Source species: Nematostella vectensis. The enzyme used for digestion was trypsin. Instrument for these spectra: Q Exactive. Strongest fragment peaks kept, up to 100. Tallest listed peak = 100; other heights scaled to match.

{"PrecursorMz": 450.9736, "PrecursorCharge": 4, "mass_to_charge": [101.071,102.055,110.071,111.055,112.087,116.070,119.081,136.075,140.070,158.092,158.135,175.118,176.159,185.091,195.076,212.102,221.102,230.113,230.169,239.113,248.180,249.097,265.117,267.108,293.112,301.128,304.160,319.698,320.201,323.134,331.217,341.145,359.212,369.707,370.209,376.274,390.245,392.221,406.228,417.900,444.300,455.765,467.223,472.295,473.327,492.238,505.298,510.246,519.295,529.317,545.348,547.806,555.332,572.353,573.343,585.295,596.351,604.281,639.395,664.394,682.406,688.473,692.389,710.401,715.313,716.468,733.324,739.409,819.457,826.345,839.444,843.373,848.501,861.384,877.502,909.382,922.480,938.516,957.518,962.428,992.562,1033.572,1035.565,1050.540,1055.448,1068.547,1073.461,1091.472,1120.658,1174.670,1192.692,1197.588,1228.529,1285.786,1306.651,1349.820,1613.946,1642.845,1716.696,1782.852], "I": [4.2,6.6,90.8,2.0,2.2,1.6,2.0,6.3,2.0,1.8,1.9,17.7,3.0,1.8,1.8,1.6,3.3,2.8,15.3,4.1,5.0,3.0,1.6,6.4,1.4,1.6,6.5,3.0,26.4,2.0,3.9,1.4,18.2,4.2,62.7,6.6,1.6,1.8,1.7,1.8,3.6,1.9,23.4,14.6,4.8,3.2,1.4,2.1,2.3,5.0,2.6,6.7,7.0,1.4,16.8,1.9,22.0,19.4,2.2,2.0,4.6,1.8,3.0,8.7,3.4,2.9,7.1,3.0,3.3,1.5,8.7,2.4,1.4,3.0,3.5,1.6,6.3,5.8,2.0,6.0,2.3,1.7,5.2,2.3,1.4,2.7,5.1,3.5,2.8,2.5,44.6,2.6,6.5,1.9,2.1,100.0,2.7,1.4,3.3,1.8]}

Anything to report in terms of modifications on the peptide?
Yes. Modification list: a TMT 6/10/11-plex tag on the N-terminus.

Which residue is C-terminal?
R (arginine).

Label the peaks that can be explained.
110.071,Imm-H
467.223,y3
604.281,y4
359.212,b1
175.118,y1
573.343,b3
230.169,intact tag
472.295,b2
839.444,b5
710.401,b4
733.324,y5
555.332,b3-H2O
102.055,Imm-E
1228.529,y9
304.160,y2
267.108,HE internal
136.075,Imm-Y
922.480,b6-H2O
962.428,y7
1073.461,y8-H2O
682.406,a4
101.071,Imm-Q
239.113,TH internal
331.217,a1
444.300,a2
1091.472,y8
715.313,y5-H2O
221.102,TH-H2O internal
249.097,HE-H2O internal
861.384,y6
692.389,b4-H2O
230.113,TQ internal
1068.547,b7
545.348,a3
1197.588,b8
843.373,y6-H2O
1050.540,b7-H2O
112.087,Imm-R-NH3
158.092,y1-NH3
301.128,HY internal
212.102,TQ-H2O internal
265.117,YE-CO internal
293.112,YE internal

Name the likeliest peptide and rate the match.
{"[TMT6plex]-ELTHETQEHYER": "secure, 99%"}

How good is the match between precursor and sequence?
Calculation gives m/z 450.9733, hence an error of +0.6 ppm.

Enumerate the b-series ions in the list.
b1, b2, b3, b4, b5, b7 and b8.

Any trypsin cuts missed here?
No missed cleavages.

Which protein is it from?
Synembryn-A (NEMVEDRAFT_v1g90876, A7RRI1), residues 173 to 184.